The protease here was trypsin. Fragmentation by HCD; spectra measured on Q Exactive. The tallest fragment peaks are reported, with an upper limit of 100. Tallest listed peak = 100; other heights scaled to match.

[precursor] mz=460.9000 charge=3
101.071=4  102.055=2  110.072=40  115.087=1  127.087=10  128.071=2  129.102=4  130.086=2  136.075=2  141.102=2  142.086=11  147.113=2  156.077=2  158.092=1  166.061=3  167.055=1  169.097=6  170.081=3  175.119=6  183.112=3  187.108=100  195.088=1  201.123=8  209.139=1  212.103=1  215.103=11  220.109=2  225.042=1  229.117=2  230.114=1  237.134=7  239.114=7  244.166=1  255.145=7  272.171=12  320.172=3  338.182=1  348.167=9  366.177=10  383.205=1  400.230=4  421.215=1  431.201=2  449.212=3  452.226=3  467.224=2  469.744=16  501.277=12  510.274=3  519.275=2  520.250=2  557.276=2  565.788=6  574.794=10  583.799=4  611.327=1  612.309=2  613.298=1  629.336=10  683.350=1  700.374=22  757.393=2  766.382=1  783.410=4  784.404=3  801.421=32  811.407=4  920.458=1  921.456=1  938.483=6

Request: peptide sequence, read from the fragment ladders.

The precursor ion (m/z 460.9000, charge 3+) has a neutral mass of 1379.678 Da.

The y series goes from the C-terminus, and its starting value is water plus a proton (19.018):
y1 175.119: +156.101 = R
y2 272.171: +97.052 = P
y3 400.230: +128.059 = Q
y4 501.277: +101.047 = T
y5 629.336: +128.059 = Q
y6 700.374: +71.038 = A
y7 801.421: +101.047 = T
y8 938.483: +137.062 = H
Last y ion to MH+: 442.20 = a gap of unknown composition

Sequence with mass gaps: [442.20]HTAQTQPR.

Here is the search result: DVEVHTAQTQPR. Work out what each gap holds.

Gap 442.20 -> DVEV (442.206)
Its calculated mass is 1379.679 Da, and the precursor gives 1379.678.

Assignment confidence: 0.99
Fragment ions:
175.12	y1
272.17	y2
400.23	y3
501.28	y4
629.34	y5
700.37	y6
801.42	y7
938.48	y8
469.74	y8^2
519.28	y9^2
583.80	y10^2
215.10	b2
158.09	y1-NH3
255.15	y2-NH3
383.21	y3-NH3
611.33	y5-H2O
612.31	y5-NH3
683.35	y6-NH3
783.41	y7-H2O
921.46	y8-NH3
510.27	y9-H2O^2
574.79	y10-H2O^2
187.11	a2
201.12	internal VE-CO
209.14	internal VH-CO
212.10	internal QT-H2O
229.12	internal VE
230.11	internal QT
237.13	internal VH
239.11	internal HT
320.17	internal VHT-H2O
338.18	internal VHT
348.17	internal EVH-H2O
366.18	internal EVH
467.22	internal EVHT
101.07	Imm-Q
102.06	Imm-E
110.07	Imm-H